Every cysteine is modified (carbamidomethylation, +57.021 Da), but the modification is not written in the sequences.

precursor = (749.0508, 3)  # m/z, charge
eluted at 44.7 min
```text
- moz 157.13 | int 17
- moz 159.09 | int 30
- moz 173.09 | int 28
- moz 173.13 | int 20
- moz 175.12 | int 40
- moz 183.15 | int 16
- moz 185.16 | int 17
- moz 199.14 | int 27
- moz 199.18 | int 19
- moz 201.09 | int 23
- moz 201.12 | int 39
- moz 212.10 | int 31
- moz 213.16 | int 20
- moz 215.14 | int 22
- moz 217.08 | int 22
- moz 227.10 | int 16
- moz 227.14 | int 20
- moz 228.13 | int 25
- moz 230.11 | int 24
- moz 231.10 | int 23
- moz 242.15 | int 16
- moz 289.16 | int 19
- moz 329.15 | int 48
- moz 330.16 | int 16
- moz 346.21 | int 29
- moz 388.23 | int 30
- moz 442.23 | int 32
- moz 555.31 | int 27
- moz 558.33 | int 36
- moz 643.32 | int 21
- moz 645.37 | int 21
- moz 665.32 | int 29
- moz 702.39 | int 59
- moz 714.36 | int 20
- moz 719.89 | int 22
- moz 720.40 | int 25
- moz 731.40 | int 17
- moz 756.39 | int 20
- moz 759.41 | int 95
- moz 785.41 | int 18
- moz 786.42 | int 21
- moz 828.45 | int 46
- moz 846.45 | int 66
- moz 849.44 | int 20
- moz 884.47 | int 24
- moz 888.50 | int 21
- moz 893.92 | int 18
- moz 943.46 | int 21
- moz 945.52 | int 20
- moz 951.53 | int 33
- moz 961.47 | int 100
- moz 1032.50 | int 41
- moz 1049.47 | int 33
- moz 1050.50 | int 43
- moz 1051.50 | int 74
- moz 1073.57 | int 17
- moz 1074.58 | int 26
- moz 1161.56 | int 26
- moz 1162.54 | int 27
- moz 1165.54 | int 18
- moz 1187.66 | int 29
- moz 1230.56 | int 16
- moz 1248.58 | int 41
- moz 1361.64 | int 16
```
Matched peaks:
mz,ion
961.47,y10
759.41,y8
846.45,y9
702.39,y7
329.15,b3
1248.58,y13
1032.50,y11
175.12,y1
201.12,LS internal
558.33,y5
442.23,b4
388.23,y3
173.09,a2
555.31,b5
1161.56,y12
884.47,b8
231.10,TE internal
201.09,b2
215.14,IT internal
217.08,SE internal
943.46,y10-H2O
645.37,y6
213.16,VL internal
173.13,LS-CO internal
289.16,y2
785.41,b7
185.16,VL-CO internal
330.16,TEV internal
1230.56,y13-H2O
242.15,QL internal
Top candidate: AEQLITEVLSEADSGGSGLVNR (prob. 0.99)
Chemical formula: C93H157N27O37 | Calculated mass: 2244.1234 Da | Explained intensity: 54% | Bonds covered: 18 of 21 | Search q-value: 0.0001 | Residues whose order the peaks leave open: A1-E2, T6-E7, G18-L19

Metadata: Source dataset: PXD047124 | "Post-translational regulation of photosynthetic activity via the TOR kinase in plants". Taxonomy: Nicotiana benthamiana. Sample conditions: material: leaf; treatment: biotin labelling; extract: streptavidin enrichment of biotinylated proteins. Protease for the digest: trypsin. The mass spectrometer used was Q Exactive, with HCD as the fragmentation method.